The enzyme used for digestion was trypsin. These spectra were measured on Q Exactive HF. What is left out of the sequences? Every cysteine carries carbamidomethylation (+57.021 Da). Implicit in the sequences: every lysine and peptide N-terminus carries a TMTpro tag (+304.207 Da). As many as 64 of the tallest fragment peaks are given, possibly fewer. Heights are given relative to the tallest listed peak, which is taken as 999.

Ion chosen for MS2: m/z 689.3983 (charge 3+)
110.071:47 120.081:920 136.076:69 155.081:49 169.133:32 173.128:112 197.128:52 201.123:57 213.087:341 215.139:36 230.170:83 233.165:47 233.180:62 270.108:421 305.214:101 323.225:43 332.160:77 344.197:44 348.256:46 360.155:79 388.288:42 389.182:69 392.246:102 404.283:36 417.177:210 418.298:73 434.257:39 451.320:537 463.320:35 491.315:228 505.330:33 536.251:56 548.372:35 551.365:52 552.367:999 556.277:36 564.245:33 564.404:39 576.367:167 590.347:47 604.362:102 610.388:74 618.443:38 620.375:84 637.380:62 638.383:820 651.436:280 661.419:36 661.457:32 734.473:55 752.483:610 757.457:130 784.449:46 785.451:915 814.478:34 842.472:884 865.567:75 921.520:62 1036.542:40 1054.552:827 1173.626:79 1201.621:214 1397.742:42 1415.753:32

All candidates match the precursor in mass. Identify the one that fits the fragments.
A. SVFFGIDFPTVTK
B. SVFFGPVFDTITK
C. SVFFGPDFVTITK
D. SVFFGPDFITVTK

Choice D, SVFFGPDFITVTK. Matched b and y ions per candidate: 10 for A, 7 for B, 10 for C and 13 for D.

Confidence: 99%
Peaks accounted for: 552.37 = y2; 120.08 = immonium F; 785.45 = b4; 842.47 = b5; 1054.55 = b7; 638.38 = b3; 752.48 = y4; 451.32 = y1; 270.11 = internal GPD; 213.09 = internal PD; 651.44 = y3; 491.32 = b2; 1201.62 = b8; 417.18 = internal FGPD; 757.46 = a4; 173.13 = internal TV-CO; 392.25 = b1; 305.21 = intact tag; 620.38 = b3-H2O; 360.16 = internal PDF; 1173.63 = a8; 865.57 = y5; 610.39 = a3; 921.52 = b6-H2O; 201.12 = internal TV; 734.47 = y4-H2O; 197.13 = internal IT-H2O; 155.08 = internal GP; 1397.74 = b10-H2O; 1036.54 = b7-H2O; 215.14 = internal IT; 463.32 = a2; 814.48 = a5; 1415.75 = b10